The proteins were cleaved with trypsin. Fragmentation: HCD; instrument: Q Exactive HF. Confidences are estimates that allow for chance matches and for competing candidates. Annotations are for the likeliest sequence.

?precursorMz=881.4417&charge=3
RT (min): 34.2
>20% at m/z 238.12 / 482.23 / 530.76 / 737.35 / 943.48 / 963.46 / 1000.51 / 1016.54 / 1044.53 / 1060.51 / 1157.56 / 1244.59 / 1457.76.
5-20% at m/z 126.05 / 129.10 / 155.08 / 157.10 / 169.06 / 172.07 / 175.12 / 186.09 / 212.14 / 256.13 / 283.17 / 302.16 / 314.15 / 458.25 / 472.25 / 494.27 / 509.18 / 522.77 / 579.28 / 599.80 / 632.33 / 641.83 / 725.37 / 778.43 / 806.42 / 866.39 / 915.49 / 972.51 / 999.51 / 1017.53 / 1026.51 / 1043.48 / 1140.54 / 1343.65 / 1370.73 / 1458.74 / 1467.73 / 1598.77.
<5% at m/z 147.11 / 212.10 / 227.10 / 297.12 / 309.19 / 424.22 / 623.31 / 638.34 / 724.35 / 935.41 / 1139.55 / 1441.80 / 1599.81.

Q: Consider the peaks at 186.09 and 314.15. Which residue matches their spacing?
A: The observed gap, 128.06, agrees with the residue mass of glutamine (Q), 128.06.

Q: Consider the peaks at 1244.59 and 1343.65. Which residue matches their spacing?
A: The step is 99.06; valine (V) has residue mass 99.07 and matches it.

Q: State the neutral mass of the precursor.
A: 2641.303 Da, where the mass equals 3 times (m/z − 1.00728).

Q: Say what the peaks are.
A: 175.12 = y1; 494.27 = y4; 623.31 = y5; 737.35 = y6; 866.39 = y7; 963.46 = y8; 1060.51 = y9; 530.76 = y9²⁺; 1157.56 = y10; 579.28 = y10²⁺; 1244.59 = y11; 1343.65 = y12; 1598.77 = y15; 186.09 = b2; 314.15 = b3; 482.23 = b5; 638.34 = b6; 806.42 = b8; 943.48 = b9; 472.25 = b9²⁺; 1044.53 = b10; 522.77 = b10²⁺; 599.80 = b12²⁺; 1043.48 = y9-NH3; 1139.55 = y10-H2O; 1140.54 = y10-NH3; 169.06 = b2-NH3; 297.12 = b3-NH3; 1026.51 = b10-H2O; 1467.73 = b15-H2O; 778.43 = a8; 915.49 = a9; 1016.54 = a10; 155.08 = internal PG; 227.10 = internal PE; 238.12 = internal TPG-H2O; 256.13 = internal TPG

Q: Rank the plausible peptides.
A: GQQAPRPAHTPGTVSPPPENEATFR
Confidence: 99%

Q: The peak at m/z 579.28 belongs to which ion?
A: mz=579.28; ion=y10²⁺; description=the last 10 residues (PPPENEATFR), charge 2+

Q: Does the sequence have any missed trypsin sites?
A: No.